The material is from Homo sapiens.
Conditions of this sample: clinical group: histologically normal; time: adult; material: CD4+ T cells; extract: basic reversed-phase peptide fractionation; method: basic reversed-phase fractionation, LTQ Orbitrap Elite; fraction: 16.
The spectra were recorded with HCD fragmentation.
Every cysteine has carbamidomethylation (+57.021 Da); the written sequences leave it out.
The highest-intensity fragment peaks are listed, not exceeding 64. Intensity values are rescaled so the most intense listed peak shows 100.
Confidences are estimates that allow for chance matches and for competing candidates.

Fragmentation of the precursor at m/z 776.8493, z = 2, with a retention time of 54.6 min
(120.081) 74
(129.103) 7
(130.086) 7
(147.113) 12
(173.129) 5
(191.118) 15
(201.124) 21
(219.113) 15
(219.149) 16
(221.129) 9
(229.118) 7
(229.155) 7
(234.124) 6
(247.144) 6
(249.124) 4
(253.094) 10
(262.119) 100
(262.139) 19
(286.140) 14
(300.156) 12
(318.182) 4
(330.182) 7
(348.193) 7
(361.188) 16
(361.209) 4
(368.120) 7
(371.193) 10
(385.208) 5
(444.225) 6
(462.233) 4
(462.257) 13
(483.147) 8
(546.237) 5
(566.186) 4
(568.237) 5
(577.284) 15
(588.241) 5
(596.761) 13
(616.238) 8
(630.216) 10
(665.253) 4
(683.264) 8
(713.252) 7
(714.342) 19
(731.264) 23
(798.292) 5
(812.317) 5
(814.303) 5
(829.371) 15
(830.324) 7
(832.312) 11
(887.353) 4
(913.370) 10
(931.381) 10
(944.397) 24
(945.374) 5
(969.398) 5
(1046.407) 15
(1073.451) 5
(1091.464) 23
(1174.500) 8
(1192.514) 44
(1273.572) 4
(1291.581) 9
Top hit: [+43.0058]-AFVTFDDHDTVDK
Chance of being right: 99%
Other contenders: none
Cleavages seen: 11 of 12; Taxon: Homo sapiens; Neutral mass: 1551.684 Da; Residues the ladder does not order: A1-F2
Peak assignments:
* 120.081 = immonium F
* 129.103 = y1-H2O
* 130.086 = y1-NH3
* 147.113 = y1
* 173.129 = int(VT-CO)
* 201.124 = int(VT)
* 219.149 = int(FV-CO)
* 221.129 = int(TF-CO)
* 234.124 = a2
* 247.144 = int(FV)
* 249.124 = int(TF)
* 253.094 = int(DH)
* 262.119 = b2
* 262.139 = y2
* 330.182 = int(FVT-H2O)
* 348.193 = int(FVT)
* 361.188 = b3
* 361.209 = y3
* 368.120 = int(DDH)
* 444.225 = b4-H2O
* 462.233 = b4
* 462.257 = y4
* 483.147 = int(DDHD)
* 546.237 = y9++
* 577.284 = y5
* 588.241 = y10-NH3++
* 596.761 = y10++
* 714.342 = y6
* 829.371 = y7
* 944.397 = y8